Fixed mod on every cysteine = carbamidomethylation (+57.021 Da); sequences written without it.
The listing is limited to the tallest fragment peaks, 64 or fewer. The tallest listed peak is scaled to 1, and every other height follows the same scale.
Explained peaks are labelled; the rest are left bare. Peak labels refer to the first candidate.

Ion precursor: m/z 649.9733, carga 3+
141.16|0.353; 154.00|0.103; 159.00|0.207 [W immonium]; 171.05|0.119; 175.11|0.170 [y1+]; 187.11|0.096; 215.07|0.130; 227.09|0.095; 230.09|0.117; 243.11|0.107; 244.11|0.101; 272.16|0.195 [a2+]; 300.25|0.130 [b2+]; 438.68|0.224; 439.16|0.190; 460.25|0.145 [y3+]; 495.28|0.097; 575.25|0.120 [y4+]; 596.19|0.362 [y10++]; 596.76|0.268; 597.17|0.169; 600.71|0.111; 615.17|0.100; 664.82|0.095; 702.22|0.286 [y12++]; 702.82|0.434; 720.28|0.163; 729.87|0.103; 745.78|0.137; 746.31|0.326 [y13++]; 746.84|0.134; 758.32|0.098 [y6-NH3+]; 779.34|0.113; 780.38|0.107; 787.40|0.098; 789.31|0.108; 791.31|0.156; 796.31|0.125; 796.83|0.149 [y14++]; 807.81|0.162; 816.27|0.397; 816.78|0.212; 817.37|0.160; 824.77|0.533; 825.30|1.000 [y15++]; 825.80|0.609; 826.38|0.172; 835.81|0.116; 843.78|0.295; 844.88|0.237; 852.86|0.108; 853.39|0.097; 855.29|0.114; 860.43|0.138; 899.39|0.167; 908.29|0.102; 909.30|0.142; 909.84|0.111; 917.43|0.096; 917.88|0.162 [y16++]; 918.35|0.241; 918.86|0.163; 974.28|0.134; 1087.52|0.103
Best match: IWGTSPDSIDTAEDRER
Confidence in the match: very high, 99%
Other possibilities: none
Mods: none | Molecular formula: C81H126N24O32 | Calculated mass: 1946.8970 Da | Mass error: +0.6 ppm | Matched intensity: 28% | Source protein: Carbamoyl phosphate synthase large chain (carB, Q110M4) | Residues: 665-681 | Protein's organism: Trichodesmium erythraeum | Order not fixed by the main ion series: P6-D7, S8-E13, R15-E16

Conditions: Origin (species): Trichodesmium erythraeum IMS101. Digested with trypsin. Acquired on Orbitrap Fusion. Low-resolution MS/MS; allow 0.5 m/z on fragment masses.